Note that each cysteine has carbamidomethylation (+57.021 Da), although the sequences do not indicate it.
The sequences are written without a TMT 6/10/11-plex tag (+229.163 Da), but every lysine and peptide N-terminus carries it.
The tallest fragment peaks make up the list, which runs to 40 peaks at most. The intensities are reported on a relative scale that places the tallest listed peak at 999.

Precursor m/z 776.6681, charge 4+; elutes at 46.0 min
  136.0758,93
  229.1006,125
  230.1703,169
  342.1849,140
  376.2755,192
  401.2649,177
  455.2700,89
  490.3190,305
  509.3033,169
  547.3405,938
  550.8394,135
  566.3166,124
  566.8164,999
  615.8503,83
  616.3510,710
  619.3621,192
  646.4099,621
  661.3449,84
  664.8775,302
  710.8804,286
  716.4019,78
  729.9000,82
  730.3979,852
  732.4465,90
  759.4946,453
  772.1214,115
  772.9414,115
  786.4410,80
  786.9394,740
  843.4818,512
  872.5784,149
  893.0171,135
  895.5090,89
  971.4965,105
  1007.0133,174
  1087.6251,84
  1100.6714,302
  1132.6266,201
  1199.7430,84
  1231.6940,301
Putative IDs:
1. CTTEENKVPYFNAPVYLENK, 90%
Chemical formula: C132[13C]12H222N29[15N]3O41S
Matched intensity: 17%
Bonds covered: 9 of 19
Stretches of unproven order: C1-K7, P9-N12, P14-V15
Interpreted peaks: {"y2": 490.32, "b8++": 710.88, "y1": 376.28, "y3": 619.36, "b13++": 1007.01, "cleaved tag": 230.17, "b12++": 971.50, "imm. Y": 136.08, "y4": 732.45, "y5": 895.51, "b7++": 661.34}

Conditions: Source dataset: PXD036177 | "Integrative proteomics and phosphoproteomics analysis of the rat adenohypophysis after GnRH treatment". Taxon: Rattus norvegicus. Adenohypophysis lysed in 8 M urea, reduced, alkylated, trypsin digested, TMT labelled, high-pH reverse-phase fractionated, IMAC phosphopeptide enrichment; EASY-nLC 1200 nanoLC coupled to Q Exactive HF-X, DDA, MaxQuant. Sample conditions: material: adenohypophysis; multiplexed conditions: negative control and GnRH (gonadorelin) treated. Digestion of the proteins employed trypsin. Fragment ions were generated by HCD.